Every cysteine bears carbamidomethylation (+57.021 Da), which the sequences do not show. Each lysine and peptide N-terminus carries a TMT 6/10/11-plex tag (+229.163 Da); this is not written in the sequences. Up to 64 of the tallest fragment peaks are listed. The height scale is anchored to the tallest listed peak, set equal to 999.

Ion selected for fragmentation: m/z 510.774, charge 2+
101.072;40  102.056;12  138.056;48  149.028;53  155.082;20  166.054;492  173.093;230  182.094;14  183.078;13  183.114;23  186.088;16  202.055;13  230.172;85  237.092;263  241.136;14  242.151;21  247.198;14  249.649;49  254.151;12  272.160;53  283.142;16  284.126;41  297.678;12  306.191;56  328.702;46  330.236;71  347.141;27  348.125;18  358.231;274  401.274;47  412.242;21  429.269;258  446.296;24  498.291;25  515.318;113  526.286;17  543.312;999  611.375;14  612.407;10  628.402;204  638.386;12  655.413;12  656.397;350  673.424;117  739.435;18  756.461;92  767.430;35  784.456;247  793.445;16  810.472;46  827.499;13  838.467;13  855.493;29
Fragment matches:
166.054  y1
237.092  y2
358.231  b1
429.269  b2
543.312  b3
656.397  b4
784.456  b5
855.493  b6
102.056  y1-64
173.093  y2-64
347.141  y3-18
348.125  y3-17
412.242  b2-17
526.286  b3-17
638.386  b4-18
767.430  b5-17
838.467  b6-17
330.236  a1
401.274  a2
515.318  a3
628.402  a4
756.461  a5
827.499  a6
186.088  internal AN
242.151  internal LQ
101.072  Q immonium
230.172  cleaved tag
Putative peptide: QANLQAM[+15.9949] (0.99)
Modified residues: oxidation on M7
Calculated monoisotopic mass: 1019.5273 Da
Intensity explained: 84%
Backbone bonds with an ion: 6 of 6
Protein match: DNA-directed RNA polymerase subunit beta' (rpoC, Q250N9)
Protein's organism: Desulfitobacterium hafniense
Observed mass: 1019.533 Da

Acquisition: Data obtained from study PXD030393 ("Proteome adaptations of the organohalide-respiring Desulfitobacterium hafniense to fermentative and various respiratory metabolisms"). The sample derives from Desulfitobacterium hafniense DCB-2. Proteolytic enzyme: trypsin. The peptide ions were fragmented by HCD; the mass spectrometer was Orbitrap Fusion Lumos.